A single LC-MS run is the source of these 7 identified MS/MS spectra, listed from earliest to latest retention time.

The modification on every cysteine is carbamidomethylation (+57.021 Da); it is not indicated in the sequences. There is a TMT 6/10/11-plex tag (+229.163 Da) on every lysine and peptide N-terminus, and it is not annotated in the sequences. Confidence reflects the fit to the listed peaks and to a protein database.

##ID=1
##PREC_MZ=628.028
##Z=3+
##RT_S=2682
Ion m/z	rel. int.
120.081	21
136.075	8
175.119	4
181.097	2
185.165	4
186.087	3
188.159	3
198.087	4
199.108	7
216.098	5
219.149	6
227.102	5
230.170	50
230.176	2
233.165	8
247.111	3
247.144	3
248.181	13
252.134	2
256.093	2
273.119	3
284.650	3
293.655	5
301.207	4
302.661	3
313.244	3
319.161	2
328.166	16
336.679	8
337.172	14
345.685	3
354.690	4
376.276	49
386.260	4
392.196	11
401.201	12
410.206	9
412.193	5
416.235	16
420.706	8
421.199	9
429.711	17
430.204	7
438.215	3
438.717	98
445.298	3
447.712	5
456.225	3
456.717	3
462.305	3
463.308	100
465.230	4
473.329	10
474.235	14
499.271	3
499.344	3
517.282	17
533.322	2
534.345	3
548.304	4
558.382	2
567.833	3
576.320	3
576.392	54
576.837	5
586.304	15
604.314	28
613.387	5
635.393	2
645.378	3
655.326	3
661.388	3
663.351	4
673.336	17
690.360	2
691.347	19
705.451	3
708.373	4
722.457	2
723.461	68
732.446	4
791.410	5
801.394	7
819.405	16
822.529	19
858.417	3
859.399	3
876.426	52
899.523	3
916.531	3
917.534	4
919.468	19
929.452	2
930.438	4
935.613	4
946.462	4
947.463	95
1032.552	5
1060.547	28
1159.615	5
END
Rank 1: ADTSSQGALVFLSK
Chance of being right: 99%
Competing matches: none
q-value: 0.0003
Measured neutral mass: 1881.062 Da
Fragment assignments: 463.31 (y2+) | 947.46 (b8+) | 723.46 (y4+) | 576.39 (y3+) | 876.43 (b7+) | 230.17 (whole tag) | 376.28 (y1+) | 1060.55 (b9+) | 604.31 (b4+) | 120.08 (imm(F)) | 691.35 (b5+) | 919.47 (a8+) | 822.53 (y5+) | 673.34 (b5-H2O+) | 517.28 (b3+) | 819.41 (b6+) | 416.24 (b2+) | 586.30 (b4-H2O+) | 801.39 (b6-H2O+) | 219.15 (int VF-CO) | 1032.55 (a9+) | 216.10 (int SQ) | 1159.62 (b10+) | 791.41 (a6+) | 930.44 (b8-NH3+) | 663.35 (a5+) | 198.09 (int SQ-H2O) | 935.61 (y6+) | 301.21 (b1+) | 576.32 (a4+) | 499.27 (b3-H2O+) | 445.30 (y2-H2O+) | 247.14 (int VF) | 186.09 (int QG) | 705.45 (y4-H2O+) | 858.42 (b7-H2O+) | 273.12 (int SQG) | 859.40 (b7-NH3+) | 929.45 (b8-H2O+) | 558.38 (y3-H2O+)

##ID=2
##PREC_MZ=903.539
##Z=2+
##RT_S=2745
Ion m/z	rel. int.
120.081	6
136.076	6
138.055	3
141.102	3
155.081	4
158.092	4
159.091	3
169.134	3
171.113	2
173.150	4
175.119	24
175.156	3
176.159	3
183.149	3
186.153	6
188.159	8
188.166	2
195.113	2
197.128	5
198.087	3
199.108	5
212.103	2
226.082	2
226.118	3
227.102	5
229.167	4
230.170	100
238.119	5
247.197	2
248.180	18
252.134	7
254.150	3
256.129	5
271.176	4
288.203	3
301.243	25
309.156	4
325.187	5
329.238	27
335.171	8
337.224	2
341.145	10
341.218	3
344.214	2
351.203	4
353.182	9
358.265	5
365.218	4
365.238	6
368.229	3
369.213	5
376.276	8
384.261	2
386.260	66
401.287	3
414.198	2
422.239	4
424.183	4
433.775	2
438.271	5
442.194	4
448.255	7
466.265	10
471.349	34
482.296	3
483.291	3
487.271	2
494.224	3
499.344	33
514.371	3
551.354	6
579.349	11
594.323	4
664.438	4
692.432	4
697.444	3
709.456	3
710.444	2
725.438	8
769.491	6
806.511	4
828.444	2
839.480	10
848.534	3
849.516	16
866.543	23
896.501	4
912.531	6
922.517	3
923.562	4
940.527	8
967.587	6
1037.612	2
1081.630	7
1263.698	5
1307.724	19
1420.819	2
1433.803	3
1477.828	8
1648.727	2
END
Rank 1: VGLPENTPPGTLLLR
Chance of being right: 99%
Competing matches: none
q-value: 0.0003
Measured neutral mass: 1805.063 Da
Fragment assignments: 230.17 (whole tag) | 386.26 (b2+) | 471.35 (a3+) | 499.34 (b3+) | 329.24 (b1+) | 301.24 (a1+) | 175.12 (y1+) | 866.54 (y8+) | 1307.72 (y12+) | 849.52 (y8-NH3+) | 579.35 (int PPGTLL) | 341.15 (int PEN) | 466.27 (int PPGTL) | 839.48 (b6+) | 353.18 (int TPPG) | 725.44 (b5+) | 940.53 (b7+) | 1477.83 (y14+) | 1081.63 (y10+) | 252.13 (int PPG) | 769.49 (y7+) | 912.53 (a7+) | 967.59 (y9+) | 227.10 (int PE) | 256.13 (int PGT) | 238.12 (int PGT-H2O) | 358.27 (a2+) | 369.21 (int PGTL) | 199.11 (int TP) | 155.08 (int PG) | 271.18 (y2-NH3+) | 442.19 (int PENT) | 158.09 (y1-NH3+) | 288.20 (y2+) | 401.29 (y3+) | 697.44 (a5+) | 922.52 (b7-H2O+) | 514.37 (y4+) | 482.30 (int PGTLL) | 848.53 (y8-H2O+) | 433.78 (y8++) | 195.11 (int PP) | 171.11 (int GL) | 1420.82 (y13+) | 384.26 (y3-NH3+)

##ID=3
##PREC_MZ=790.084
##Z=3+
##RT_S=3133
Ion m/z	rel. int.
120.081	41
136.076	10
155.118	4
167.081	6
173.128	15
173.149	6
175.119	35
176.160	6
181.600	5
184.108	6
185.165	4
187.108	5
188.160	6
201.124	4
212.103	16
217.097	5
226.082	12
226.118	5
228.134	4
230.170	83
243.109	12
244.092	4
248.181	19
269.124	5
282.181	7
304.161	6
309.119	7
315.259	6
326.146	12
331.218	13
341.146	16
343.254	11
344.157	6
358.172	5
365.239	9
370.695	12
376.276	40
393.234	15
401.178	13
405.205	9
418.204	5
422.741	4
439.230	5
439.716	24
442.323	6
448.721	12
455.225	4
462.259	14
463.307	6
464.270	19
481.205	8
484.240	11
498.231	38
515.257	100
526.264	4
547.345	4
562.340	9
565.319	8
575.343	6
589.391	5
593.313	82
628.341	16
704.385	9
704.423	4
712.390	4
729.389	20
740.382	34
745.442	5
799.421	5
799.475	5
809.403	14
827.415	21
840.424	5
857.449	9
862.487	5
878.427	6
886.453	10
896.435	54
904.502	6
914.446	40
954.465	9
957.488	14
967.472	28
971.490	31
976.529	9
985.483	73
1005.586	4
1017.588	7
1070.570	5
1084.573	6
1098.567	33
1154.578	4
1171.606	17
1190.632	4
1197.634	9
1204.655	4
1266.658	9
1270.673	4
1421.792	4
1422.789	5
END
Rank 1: YAEFSSALVSINQTIPNER
Chance of being right: 99%
Competing matches: none
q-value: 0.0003
Measured neutral mass: 2367.230 Da
Fragment assignments: 515.26 (y4+) | 230.17 (whole tag) | 593.31 (b3+) | 985.48 (b7+) | 896.44 (b6-H2O+) | 120.08 (imm(F)) | 914.45 (b6+) | 498.23 (y4-NH3+) | 175.12 (y1+) | 740.38 (b4+) | 1098.57 (b8+) | 971.49 (y8+) | 967.47 (b7-H2O+) | 827.42 (b5+) | 729.39 (y6+) | 464.27 (b2+) | 1171.61 (y10+) | 212.10 (int PN) | 341.15 (int PNE) | 628.34 (y5+) | 393.23 (b1+) | 173.13 (int SI-CO) | 809.40 (b5-H2O+) | 957.49 (a7+) | 401.18 (y3-NH3+) | 326.15 (int NQT-H2O) | 226.08 (int NE-H2O) | 243.11 (int NQ) | 886.45 (a6+) | 136.08 (imm(Y)) | 1266.66 (b10-H2O+) | 857.45 (y7+) | 1197.63 (b9+) | 954.47 (y8-NH3+) | 365.24 (a1+) | 565.32 (a3+) | 304.16 (y2+) | 344.16 (int NQT) | 184.11 (int PN-CO) | 1084.57 (y9+) | 1070.57 (a8+) | 799.42 (a5+) | 418.20 (y3+) | 187.11 (int VS) | 840.42 (y7-NH3+) | 712.39 (a4+) | 244.09 (int NE) | 1154.58 (y10-NH3+) | 228.13 (int IN) | 201.12 (int SI) | 1270.67 (y11+)
Probably co-isolated: TMLESLIADK (2+), giving 376.28 (y1+) | 462.26 (b2+) | 562.34 (y3+) | 575.34 (b3+) | 704.39 (b4+) | 904.50 (b6+) | 1017.59 (b7+)

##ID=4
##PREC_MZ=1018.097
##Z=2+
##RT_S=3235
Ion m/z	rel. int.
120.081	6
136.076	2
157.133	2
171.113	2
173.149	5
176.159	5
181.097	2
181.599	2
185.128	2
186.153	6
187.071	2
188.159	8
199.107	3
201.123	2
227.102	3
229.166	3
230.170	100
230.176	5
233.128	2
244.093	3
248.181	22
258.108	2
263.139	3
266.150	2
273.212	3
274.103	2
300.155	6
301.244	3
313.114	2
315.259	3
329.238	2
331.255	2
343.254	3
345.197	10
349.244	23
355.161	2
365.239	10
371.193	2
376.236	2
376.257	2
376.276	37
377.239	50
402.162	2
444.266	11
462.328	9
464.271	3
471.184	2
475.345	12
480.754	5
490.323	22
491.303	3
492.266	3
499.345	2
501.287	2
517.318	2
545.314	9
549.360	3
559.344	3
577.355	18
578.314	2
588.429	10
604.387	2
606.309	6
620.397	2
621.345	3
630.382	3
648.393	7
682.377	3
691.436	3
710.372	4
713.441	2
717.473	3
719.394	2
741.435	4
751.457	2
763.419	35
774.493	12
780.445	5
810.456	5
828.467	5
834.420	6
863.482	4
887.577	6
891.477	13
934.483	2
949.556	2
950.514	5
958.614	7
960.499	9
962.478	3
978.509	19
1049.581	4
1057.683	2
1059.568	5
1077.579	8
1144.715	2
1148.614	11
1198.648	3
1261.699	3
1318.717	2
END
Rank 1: FISADQSVALGELVK
Chance of being right: 99%
Competing matches: none
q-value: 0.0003
Measured neutral mass: 2034.179 Da
Fragment assignments: 230.17 (whole tag) | 377.24 (b1+) | 376.28 (y1+) | 763.42 (b5+) | 349.24 (a1+) | 490.32 (b2+) | 978.51 (b7+) | 577.36 (b3+) | 891.48 (b6+) | 475.35 (y2+) | 774.49 (y5+) | 1148.61 (b9+) | 588.43 (y3+) | 960.50 (b7-H2O+) | 462.33 (a2+) | 1077.58 (b8+) | 958.61 (y7+) | 648.39 (b4+) | 120.08 (imm(F)) | 887.58 (y6+) | 300.16 (int LGE) | 950.51 (a7+) | 1059.57 (b8-H2O+) | 863.48 (a6+) | 1049.58 (a8+) | 244.09 (int DQ) | 559.34 (b3-H2O+) | 549.36 (a3+) | 630.38 (b4-H2O+) | 717.47 (y4+) | 1261.70 (b10+) | 620.40 (a4+) | 1057.68 (y8+) | 201.12 (int IS) | 274.10 (int SAD) | 371.19 (int ALGE) | 187.07 (int AD) | 402.16 (int SADQ) | 1144.72 (y9+) | 171.11 (int VA) | 157.13 (int AL-CO) | 185.13 (int AL) | 1318.72 (b11+)

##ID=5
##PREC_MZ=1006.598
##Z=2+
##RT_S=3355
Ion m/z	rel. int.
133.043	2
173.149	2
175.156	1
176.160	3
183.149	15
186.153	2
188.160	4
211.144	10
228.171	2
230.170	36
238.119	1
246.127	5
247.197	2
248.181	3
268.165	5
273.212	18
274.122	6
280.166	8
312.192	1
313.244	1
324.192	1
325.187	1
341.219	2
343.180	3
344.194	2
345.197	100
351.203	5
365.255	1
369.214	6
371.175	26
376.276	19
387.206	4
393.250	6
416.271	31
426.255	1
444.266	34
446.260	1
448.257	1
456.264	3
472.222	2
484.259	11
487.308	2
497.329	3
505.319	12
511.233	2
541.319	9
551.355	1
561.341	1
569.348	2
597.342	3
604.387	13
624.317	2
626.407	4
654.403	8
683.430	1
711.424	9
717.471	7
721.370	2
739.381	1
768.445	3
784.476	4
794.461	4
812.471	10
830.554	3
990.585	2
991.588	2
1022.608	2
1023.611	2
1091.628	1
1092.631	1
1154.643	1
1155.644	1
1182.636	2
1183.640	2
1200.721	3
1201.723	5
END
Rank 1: DVPLGTPLCIIVEK
Chance of being right: 99%
Competing matches: none
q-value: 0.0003
Measured neutral mass: 2011.181 Da
Fragment assignments: 345.20 (b1+) | 230.17 (whole tag) | 444.27 (b2+) | 416.27 (a2+) | 371.18 (int PLC) | 376.28 (y1+) | 183.15 (int PL-CO) | 604.39 (y3+) | 505.32 (y2+) | 484.26 (int PLCI) | 211.14 (int PL) | 812.47 (b6+) | 541.32 (b3+) | 711.42 (b5+) | 654.40 (b4+) | 717.47 (y4+) | 274.12 (int LC) | 369.21 (int PLGT) | 246.13 (int LC-CO) | 268.17 (int PLG) | 626.41 (a4+) | 794.46 (b6-H2O+) | 784.48 (a6+) | 387.21 (int LCI) | 1200.72 (y8+) | 597.34 (int PLCII) | 830.55 (y5+) | 991.59 (y6+ 13C) | 133.04 (imm(C(cam))) | 990.59 (y6+) | 487.31 (y2-H2O+) | 1183.64 (b9+ 13C) | 1023.61 (b8+ 13C) | 1182.64 (b9+) | 472.22 (int TPLC) | 1022.61 (b8+) | 426.26 (b2-H2O+) | 1155.64 (a9+ 13C) | 1154.64 (a9+) | 683.43 (a5+) | 312.19 (int TPL)

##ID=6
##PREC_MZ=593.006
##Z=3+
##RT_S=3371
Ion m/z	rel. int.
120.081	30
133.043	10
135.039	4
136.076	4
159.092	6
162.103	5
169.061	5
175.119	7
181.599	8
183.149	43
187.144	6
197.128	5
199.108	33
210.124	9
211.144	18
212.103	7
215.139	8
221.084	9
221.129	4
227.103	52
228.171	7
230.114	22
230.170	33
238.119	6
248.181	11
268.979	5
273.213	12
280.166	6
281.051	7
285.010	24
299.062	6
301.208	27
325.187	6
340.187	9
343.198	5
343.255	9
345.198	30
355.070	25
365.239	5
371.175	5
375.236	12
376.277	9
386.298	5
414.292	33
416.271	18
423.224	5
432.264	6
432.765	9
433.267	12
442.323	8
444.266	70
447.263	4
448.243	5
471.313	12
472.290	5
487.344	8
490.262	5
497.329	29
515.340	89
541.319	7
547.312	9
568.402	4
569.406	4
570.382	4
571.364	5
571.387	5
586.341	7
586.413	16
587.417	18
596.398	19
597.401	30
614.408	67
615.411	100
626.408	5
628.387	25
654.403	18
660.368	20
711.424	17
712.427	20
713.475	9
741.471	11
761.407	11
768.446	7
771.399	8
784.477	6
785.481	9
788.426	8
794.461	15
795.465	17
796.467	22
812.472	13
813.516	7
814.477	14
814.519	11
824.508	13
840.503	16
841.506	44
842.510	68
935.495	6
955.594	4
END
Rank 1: IVEGLTFQGLDSLR
Chance of being right: 90%
Competing matches: none
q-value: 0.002
Measured neutral mass: 1775.996 Da
Fragment assignments: 230.17 (whole tag) | 120.08 (imm(F)) | 628.39 (b4+) | 660.37 (y6+) | 824.51 (b6-H2O+) | 375.24 (y3+) | 741.47 (b5+) | 343.26 (b1+) | 713.48 (a5+) | 442.32 (b2+) | 788.43 (y7+) | 771.40 (y7-NH3+) | 175.12 (y1+) | 935.50 (y8+) | 490.26 (y4+) | 571.36 (b3+)

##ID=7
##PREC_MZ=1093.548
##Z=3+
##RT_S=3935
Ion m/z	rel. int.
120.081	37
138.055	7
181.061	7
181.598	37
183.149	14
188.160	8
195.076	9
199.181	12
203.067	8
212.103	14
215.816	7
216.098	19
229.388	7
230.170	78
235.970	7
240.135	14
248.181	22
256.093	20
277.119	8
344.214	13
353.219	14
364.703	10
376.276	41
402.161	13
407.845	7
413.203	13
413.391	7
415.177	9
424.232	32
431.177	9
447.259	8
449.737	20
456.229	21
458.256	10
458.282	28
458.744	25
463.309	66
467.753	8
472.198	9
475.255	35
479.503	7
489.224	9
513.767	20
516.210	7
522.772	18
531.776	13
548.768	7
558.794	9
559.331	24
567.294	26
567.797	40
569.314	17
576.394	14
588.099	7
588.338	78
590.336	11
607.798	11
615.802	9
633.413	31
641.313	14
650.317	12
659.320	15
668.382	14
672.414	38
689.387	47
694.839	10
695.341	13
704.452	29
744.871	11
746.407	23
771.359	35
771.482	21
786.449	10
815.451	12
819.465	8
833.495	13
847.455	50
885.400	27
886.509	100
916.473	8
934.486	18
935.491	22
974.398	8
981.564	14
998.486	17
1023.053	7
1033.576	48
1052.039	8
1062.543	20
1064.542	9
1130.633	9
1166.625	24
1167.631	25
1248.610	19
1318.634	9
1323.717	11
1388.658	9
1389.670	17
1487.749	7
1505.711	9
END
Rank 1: LDTLVDFPISDLDMSEFLINPNAGPCR
Chance of being right: 90%
Competing matches: none
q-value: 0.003
Measured neutral mass: 3277.622 Da
Fragment assignments: 886.51 (b6+) | 230.17 (whole tag) | 1033.58 (b7+) | 672.41 (b4+) | 120.08 (imm(F)) | 475.26 (int LVDF) | 771.36 (y7+) | 458.28 (b2+) | 885.40 (y8+) | 559.33 (b3+) | 771.48 (b5+) | 998.49 (y9+) | 641.31 (int PISDLD) | 413.20 (int PISD) | 1130.63 (b8+) | 415.18 (y3-NH3+) | 489.22 (y4+) | 472.20 (y4-NH3+) | 431.18 (int SDLD)

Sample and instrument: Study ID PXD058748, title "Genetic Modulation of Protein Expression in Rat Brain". Organism(s): Rattus norvegicus. Recorded for this sample: material: whole brain. The proteins had been digested by trypsin. The spectra come from Orbitrap Fusion, and fragmentation was by HCD.